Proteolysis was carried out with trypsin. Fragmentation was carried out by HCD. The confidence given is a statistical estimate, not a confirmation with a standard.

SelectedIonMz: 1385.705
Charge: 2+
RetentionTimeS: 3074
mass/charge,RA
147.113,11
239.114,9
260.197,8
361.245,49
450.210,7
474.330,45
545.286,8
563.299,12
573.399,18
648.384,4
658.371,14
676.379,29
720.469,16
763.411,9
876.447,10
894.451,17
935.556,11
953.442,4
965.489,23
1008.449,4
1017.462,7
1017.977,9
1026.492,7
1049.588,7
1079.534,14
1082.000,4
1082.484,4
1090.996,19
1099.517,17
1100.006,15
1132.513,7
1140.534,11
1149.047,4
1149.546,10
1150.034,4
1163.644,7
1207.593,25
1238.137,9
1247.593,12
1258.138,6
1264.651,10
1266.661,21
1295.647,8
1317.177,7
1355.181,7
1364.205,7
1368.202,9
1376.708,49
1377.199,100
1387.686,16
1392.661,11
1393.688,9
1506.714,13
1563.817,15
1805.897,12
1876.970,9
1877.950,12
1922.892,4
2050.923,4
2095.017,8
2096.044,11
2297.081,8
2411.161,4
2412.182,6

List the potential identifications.
HTGPGLLSMANQGQNTNNSQFVITLK
ID confidence: very high

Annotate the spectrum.
y1 147.113 | b2 239.114 | y2 260.197 | y3 361.245 | b5 450.210 | y4 474.330 | b6-H2O 545.286 | b6 563.299 | y5 573.399 | a7 648.384 | b7-H2O 658.371 | b7 676.379 | y6 720.469 | b8 763.411 | b9-H2O 876.447 | b9 894.451 | y8 935.556 | b10 965.489 | b20-NH3++ 1017.462 | b11 1079.534 | b21-NH3++ 1090.996 | b21++ 1099.517 | b22-NH3++ 1140.534 | b22++ 1149.047 | b22++ M+1 1149.546 | y10 1163.644 | b12 1207.593 | y23++ 1238.137 | b13-NH3 1247.593 | y24-NH3++ 1258.138 | y24++ 1266.661 | y25++ 1317.177 | parent-H2O++ 1376.708 | parent-NH3++ 1377.199 | b14 1392.661 | b15 1506.714 | y14 1563.817 | y17 1876.970 | b19 1922.892 | b20 2050.923 | y19 2095.017 | b22 2297.081

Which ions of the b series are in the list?
b2, b5, b6, b7, b8, b9, b10, b11, b12, b14, b15, b19, b20, b21 and b22.

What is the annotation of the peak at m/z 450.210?
m/z 450.210 is identified as b5, representing the first 5 residues (HTGPG), charge 1+.

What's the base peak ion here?
Ion parent-NH3++ is the peak at m/z 1377.199: the whole peptide after loss of ammonia.

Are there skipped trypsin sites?
No missed sites.